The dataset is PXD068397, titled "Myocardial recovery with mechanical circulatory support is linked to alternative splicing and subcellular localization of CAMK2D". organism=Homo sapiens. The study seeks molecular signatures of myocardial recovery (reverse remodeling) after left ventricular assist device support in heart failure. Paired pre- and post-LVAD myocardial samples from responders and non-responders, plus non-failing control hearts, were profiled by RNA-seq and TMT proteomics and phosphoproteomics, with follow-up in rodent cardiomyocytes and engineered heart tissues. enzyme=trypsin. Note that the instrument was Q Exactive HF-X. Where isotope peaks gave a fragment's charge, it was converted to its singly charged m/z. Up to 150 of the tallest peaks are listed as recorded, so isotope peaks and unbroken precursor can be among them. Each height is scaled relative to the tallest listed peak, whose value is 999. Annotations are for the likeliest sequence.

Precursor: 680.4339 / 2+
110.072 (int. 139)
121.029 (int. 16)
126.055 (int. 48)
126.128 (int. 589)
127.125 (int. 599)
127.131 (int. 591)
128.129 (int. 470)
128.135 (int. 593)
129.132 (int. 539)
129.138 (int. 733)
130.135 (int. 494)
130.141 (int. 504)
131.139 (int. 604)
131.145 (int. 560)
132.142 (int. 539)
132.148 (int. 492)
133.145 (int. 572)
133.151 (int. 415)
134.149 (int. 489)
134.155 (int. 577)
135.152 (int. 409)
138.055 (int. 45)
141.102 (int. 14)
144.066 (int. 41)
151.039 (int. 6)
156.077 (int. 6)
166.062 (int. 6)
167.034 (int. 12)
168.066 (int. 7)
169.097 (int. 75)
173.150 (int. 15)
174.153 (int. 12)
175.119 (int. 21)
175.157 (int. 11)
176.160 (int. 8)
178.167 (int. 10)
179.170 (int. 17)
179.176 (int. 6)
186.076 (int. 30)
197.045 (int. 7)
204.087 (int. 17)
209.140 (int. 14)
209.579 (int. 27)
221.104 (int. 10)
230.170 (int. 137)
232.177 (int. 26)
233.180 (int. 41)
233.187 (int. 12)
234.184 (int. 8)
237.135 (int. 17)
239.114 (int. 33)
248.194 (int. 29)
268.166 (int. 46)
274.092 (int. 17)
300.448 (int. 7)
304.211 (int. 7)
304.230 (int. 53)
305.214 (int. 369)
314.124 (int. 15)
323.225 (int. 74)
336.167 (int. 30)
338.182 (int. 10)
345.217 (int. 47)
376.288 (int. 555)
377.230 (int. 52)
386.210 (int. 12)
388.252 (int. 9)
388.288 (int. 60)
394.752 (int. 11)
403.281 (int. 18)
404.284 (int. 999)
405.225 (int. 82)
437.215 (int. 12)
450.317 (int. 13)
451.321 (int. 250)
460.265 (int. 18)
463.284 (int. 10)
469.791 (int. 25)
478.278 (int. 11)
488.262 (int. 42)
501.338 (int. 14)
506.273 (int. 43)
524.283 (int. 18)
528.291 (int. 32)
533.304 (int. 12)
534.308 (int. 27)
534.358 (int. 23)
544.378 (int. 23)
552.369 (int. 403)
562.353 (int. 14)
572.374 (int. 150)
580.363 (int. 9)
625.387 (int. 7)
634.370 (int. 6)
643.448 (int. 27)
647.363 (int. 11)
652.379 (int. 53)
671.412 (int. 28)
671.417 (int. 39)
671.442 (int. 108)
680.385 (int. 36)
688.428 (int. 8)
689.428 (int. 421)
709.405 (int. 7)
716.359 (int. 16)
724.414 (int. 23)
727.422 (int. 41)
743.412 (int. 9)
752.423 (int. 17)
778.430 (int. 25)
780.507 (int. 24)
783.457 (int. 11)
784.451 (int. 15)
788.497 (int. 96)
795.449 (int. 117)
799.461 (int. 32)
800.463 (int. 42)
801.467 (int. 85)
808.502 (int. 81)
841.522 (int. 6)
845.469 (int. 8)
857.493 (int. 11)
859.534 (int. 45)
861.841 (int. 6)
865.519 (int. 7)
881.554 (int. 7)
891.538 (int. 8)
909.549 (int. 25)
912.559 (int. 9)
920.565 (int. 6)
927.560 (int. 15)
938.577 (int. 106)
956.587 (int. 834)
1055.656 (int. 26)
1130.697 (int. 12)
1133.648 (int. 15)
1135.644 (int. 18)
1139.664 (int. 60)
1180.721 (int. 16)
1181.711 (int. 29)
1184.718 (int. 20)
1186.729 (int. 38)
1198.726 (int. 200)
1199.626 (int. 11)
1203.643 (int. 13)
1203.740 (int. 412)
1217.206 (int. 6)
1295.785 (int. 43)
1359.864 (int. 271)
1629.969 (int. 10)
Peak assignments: 451.321 y(1)+ +K(+304.21), 552.369 y(2)+ +T, 689.428 y(3)+ +H, 788.497 y(4)+ +V, 394.752 y(4)++, 859.534 y(5)+ +A, 956.587 y(6)+ +P, 404.284 b(1)+ +(+304.21)-V, 501.338 b(2)+ +P, 572.374 b(3)+ +A, 671.442 b(4)+ +V, 808.502 b(5)+ +H, 909.549 b(6)+ +T, 534.358 y(2)-H2O+, 671.417 y(3)-H2O+, 841.522 y(5)-H2O+, 938.577 y(6)-H2O+, 469.791 y(6)-H2O++, 891.538 b(6)-H2O+, 376.288 a(1)+, 544.378 a(3)+, 643.448 a(4)+, 780.507 a(5)+, 881.554 a(6)+, 1359.864 p+, 141.102 internal PA-CO, 169.097 internal PA, 209.140 internal VH-CO, 221.104 internal HT-H2O, 237.135 internal VH, 239.114 internal HT, 268.166 internal PAV, 338.182 internal VHT, 405.225 internal PAVH, 506.273 internal PAVHT, 110.072 Imm-H, 305.214 tag ion, 126.128 tag reporter, 127.125 tag reporter, 127.131 tag reporter, 128.129 tag reporter, 128.135 tag reporter, 129.132 tag reporter, 129.138 tag reporter, 130.135 tag reporter, 130.141 tag reporter, 131.139 tag reporter, 131.145 tag reporter, 132.142 tag reporter, 132.148 tag reporter, 133.145 tag reporter, 133.151 tag reporter, 134.149 tag reporter, 134.155 tag reporter, 135.152 tag reporter
Ranked matches: {"(+304.21)-VPAVHTK(+304.21)": "high"}
Modifications: a TMTpro tag on the N-terminus and a TMTpro tag on K7
Formula: C50[13C]14H108N12[15N]4O15
Calculated monoisotopic mass: 1358.8531 Da
Explained intensity: 84%
Bonds covered: 6 of 6
Species: Homo sapiens
Residues the ladder does not order: none